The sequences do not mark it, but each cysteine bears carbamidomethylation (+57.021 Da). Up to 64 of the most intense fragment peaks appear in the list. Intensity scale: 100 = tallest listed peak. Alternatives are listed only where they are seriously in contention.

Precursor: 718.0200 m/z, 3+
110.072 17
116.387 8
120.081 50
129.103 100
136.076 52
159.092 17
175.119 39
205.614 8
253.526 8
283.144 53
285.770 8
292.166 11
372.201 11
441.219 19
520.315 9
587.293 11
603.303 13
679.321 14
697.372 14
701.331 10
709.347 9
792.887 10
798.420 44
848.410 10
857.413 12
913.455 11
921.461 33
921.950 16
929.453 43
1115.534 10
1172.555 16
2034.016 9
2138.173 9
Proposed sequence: FYKENLGQGWMTQKHER (almost certain)
PTMs: none; Molecular formula: C96H142N28O27S; Theoretical neutral mass: 2151.0320 Da; Mass error: +2.9 ppm; Share of listed intensity explained: 66%; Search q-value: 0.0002; Source protein: Epoxide hydrolase 1 (EPHX1, P07099); Residues: 373-389; Protein's organism: Homo sapiens; Observed mass: 2151.038 Da; Order not fixed by the main ion series: F1-Y2, N5-L6, G7-Q8, Q13-K14, H15-E16
Identified fragments:
110.072 → immonium H
120.081 → immonium F
136.076 → immonium Y
159.092 → immonium W
175.119 → y1
283.144 → a2
292.166 → int(YK)
441.219 → y3
679.321 → y11^2
697.372 → y5
792.887 → y13^2
798.420 → y6
848.410 → y14-H2O^2
857.413 → y14^2
921.461 → y15^2
929.453 → y7
1115.534 → y8
1172.555 → y9

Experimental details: Species of origin: Homo sapiens. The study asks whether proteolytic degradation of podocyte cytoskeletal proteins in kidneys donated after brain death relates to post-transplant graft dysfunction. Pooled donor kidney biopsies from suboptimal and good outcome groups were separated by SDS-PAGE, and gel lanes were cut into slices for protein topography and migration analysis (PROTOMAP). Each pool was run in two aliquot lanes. Conditions of this sample: run type: fraction series; material: kidney cortex biopsy, pooled; fraction: gel slice 14. Proteins were subjected to digestion with trypsin. Acquired on Q Exactive HF.